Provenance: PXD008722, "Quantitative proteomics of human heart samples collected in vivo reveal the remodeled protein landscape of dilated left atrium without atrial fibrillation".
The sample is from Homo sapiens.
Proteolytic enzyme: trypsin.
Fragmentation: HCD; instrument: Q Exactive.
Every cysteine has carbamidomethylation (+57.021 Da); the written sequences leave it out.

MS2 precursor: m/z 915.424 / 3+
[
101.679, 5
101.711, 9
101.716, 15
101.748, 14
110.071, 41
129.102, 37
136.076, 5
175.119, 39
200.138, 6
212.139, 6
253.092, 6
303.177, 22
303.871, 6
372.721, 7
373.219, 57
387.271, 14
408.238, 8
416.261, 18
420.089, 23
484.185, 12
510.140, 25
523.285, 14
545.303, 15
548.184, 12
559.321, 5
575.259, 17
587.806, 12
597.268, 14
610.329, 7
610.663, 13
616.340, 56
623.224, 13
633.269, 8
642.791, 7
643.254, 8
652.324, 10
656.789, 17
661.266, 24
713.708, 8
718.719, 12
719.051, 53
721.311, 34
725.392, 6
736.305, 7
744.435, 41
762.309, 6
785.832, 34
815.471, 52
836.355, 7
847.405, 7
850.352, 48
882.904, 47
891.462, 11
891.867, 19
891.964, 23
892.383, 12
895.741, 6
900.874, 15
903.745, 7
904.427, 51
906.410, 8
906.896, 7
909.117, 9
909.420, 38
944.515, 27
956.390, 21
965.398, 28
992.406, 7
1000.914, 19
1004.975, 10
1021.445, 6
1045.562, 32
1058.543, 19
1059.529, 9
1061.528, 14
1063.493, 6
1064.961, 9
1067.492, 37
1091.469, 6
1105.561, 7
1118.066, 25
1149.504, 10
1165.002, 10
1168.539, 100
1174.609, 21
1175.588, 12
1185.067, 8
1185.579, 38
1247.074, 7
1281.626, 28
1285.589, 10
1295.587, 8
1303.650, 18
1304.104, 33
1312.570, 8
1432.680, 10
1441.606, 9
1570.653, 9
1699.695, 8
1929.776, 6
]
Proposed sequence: HDCD(-18.01)LLREQYEEETEAKAELQR
Estimated probability: 75%
Runners-up: HD(-18.01)CDLLREQYEEETEAKAELQR, 15%
Localization is not certain.
Marked peaks for the first candidate: imm. H (110.071) | imm. Y (136.076) | y1+ (175.119) | internal AK (200.138) | b2+ (253.092) | y2+ (303.177) | y6++ (372.721) | y7++ (408.238) | y3+ (416.261) | b4+ (510.140) | y9++ (523.285) | y4+ (545.303) | b9++ (575.259) | y10++ (587.806) | y5+ (616.340) | b5+ (623.224) | y11++ (652.324) | b10++ (656.789) | b11++ (721.311) | b6+ (736.305) | y6+ (744.435) | b12++ (785.832) | y7+ (815.471) | b13++ (850.352) | b14-H2O++ (891.867) | b14++ (900.874) | prec-H2O+++ (909.420) | y8+ (944.515) | b15-H2O++ (956.390) | b15++ (965.398) | b16-NH3++ (992.406) | b16++ (1000.914) | y16++ (1004.975) | b8+ (1021.445) | y9+ (1045.562) | y17++ (1061.528) | b17++ (1064.961) | b18-H2O++ (1091.469) | y18++ (1118.066) | b9+ (1149.504) | b19++ (1165.002) | y10+ (1174.609) | b21++ (1285.589) | y21-NH3++ (1295.587) | y11+ (1303.650) | y21++ (1304.104) | b10+ (1312.570) | y12+ (1432.680) | b11+ (1441.606) | b12+ (1570.653) | b13+ (1699.695) | b15+ (1929.776)